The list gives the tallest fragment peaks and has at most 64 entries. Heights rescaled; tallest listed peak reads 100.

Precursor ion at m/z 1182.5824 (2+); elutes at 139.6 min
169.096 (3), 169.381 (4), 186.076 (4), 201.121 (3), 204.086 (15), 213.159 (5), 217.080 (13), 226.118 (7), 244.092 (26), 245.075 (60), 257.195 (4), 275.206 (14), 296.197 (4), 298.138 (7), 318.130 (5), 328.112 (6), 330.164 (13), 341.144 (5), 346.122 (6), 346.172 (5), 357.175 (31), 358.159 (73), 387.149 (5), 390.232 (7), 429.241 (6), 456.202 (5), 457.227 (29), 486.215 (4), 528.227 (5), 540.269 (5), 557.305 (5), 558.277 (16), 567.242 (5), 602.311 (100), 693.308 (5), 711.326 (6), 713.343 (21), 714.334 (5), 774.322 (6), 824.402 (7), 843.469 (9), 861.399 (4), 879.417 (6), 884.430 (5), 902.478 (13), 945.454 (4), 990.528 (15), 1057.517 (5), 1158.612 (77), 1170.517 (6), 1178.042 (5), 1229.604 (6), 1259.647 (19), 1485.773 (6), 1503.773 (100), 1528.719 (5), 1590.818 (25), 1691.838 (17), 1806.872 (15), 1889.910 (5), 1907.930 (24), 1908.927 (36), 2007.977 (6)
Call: N(deam)EIVTDTSPFTPAFLQPDDKK
Estimated probability: 95%
Modified residues: deamidation on N1; Monoisotopic mass: 2363.1533 Da; Precursor mass error: -1.3 ppm; Matched intensity: 77%; Backbone bonds with an ion: 13 of 20; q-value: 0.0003; Measured neutral mass: 2363.150 Da
Fragment matches:
169.096 3 int. PA
169.381 4 ?
186.076 4 ?
201.121 3 int. VT
204.086 15 ?
213.159 5 int. IV
217.080 13 a2
226.118 7 int. QP
244.092 26 ?
245.075 60 b2
257.195 4 y2-H2O
275.206 14 y2
296.197 4 ?
298.138 7 ?
318.130 5 int. TDT
328.112 6 int. PDD
330.164 13 a3
341.144 5 int. QPD
346.122 6 ?
346.172 5 int. PFT
357.175 31 ?
358.159 73 b3
387.149 5 ?
390.232 7 y3
429.241 6 ?
456.202 5 ?
457.227 29 b4
486.215 4 ?
528.227 5 ?
540.269 5 b5-H2O
557.305 5 int. PAFLQ
558.277 16 b5
567.242 5 ?
602.311 100 y5
693.308 5 ?
711.326 6 ?
713.343 21 y6-NH3
714.334 5 ?
774.322 6 ?
824.402 7 ?
843.469 9 ?
861.399 4 ?
879.417 6 ?
884.430 5 ?
902.478 13 ?
945.454 4 y17-H2O++
990.528 15 y8
1057.517 5 ?
1158.612 77 y10
1170.517 6 ?
1178.042 5 ?
1229.604 6 ?
1259.647 19 y11
1485.773 6 y13-H2O
1503.773 100 y13
1528.719 5 ?
1590.818 25 y14
1691.838 17 y15
1806.872 15 y16
1889.910 5 y17-H2O
1907.930 24 y17
1908.927 36 y17 isotope
2007.977 6 ?

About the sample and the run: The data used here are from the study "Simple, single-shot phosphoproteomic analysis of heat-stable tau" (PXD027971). The study covers Macaca mulatta and Rattus norvegicus. Experimental condition: material: dorsolateral prefrontal cortex; time: 25.3 years of age; age group: aged; extract: heat-stable fraction, total lysate (unenriched). The digesting enzyme was trypsin. Run on Q Exactive.